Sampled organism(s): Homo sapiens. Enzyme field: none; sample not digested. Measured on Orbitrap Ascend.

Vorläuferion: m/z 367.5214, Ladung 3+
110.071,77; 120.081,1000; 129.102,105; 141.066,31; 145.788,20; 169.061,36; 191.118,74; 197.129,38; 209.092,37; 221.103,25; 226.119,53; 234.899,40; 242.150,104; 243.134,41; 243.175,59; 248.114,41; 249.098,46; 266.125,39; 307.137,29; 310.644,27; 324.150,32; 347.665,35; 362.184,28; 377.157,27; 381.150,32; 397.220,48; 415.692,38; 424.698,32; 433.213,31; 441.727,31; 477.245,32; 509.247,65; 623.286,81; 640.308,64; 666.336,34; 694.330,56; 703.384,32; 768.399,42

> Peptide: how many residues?
9 residues in total.

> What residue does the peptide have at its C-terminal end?
Leucine or isoleucine [L/I].

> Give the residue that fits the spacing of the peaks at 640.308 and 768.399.
The gap equals 128.091 and corresponds to lysine (K), which has a residue mass of 128.095.

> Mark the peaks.
397.220: y3; 640.308: y5; 768.399: y6; 441.727: y7²⁺; 477.245: y8²⁺; 242.150: y2-H2O; 243.134: y2-NH3; 623.286: y5-NH3; 433.213: y7-NH3²⁺; 191.118: a2; 266.125: int QH; 381.150: int DQH; 509.247: int KDQH; 110.071: Imm-H; 120.081: Imm-F

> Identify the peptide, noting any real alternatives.
1. FANKDQHQL, firm